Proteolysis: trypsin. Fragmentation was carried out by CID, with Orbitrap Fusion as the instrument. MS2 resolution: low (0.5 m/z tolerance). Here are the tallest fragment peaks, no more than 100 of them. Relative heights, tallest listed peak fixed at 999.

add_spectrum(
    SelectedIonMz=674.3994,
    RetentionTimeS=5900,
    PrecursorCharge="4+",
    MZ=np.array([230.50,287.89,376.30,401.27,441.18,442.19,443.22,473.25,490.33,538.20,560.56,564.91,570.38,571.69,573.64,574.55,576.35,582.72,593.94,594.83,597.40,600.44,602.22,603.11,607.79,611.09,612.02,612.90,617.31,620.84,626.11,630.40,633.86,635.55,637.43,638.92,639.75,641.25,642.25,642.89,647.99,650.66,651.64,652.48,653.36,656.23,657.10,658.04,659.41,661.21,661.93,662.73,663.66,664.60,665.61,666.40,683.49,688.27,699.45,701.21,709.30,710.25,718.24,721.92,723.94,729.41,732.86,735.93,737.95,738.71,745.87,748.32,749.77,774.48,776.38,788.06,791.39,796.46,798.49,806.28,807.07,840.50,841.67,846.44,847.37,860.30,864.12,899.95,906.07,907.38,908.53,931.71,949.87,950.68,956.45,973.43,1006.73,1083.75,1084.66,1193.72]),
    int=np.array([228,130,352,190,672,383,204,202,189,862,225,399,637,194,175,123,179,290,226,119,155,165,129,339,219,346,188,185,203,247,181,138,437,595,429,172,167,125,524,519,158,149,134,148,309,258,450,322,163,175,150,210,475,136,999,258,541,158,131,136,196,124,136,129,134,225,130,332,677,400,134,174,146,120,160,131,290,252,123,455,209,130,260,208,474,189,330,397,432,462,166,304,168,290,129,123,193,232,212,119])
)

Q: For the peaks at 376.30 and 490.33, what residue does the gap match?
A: A residue mass of 114.04, that of asparagine (N), matches the observed gap of 114.03.

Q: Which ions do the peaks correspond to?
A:
376.30	y1 +K[TMT6plex]
490.33	y2 +N
603.11	y6++
737.95	y9++ +GNV
806.28	y10++ +H
864.12	y11++ +D
899.95	y12++ +A
633.86	y13+++ +T
1006.73	y14++ +I
570.38	b4
683.49	b5 +I
796.46	b6 +I
1083.75	b9 +TAD
611.09	b10++ +H
745.87	b13++ +GNV
735.93	b17+++

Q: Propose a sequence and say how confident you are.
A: [TMT6plex]-GGILIITADHGNVEIK[TMT6plex]DNK[TMT6plex], 99%

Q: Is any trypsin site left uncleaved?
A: Cleavage did not occur after K16; the total is 1.

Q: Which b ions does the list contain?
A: b4, b5, b6, b9, b10, b13 and b17.

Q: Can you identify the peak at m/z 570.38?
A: The signal at m/z 570.38 corresponds to b4, namely the first 4 residues (GGIL), charge 1+.